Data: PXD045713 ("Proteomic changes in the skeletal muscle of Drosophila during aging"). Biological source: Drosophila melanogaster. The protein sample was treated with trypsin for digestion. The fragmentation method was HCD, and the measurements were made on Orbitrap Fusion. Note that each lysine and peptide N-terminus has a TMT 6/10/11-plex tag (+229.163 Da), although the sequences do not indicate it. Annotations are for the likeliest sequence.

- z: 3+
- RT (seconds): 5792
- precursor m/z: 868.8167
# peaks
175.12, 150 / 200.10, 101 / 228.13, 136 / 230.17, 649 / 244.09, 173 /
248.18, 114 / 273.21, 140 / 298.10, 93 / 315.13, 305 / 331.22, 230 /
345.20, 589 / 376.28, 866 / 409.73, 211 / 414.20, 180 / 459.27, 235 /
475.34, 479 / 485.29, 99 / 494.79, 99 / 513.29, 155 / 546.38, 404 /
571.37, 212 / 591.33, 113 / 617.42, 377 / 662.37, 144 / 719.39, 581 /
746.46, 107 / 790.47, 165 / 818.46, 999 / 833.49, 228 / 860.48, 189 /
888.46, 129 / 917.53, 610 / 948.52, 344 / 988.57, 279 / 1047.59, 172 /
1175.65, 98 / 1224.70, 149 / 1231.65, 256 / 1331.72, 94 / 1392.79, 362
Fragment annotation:
200.10  internal AQ
228.13  internal VQ
230.17  whole tag
244.09  internal QD
315.13  internal AQD
331.22  b1
376.28  y1
414.20  internal VAQD
475.34  y2
546.38  y3
591.33  b3
617.42  y4
662.37  b4
719.39  b5
746.46  y5
790.47  a6
818.46  b6
833.49  y6
917.53  b7
948.52  y7
988.57  b8
1047.59  y8
1175.65  y9
1231.65  b10
Ranked matches:
#1 TPYAGVVAQDVVQVDSEAAVK - 99%
Calculated mass: 2603.4212 Da; Error: +2.7 ppm; Matched intensity: 73%; Backbone bonds with an ion: 17 of 20; Measured neutral mass: 2603.428 Da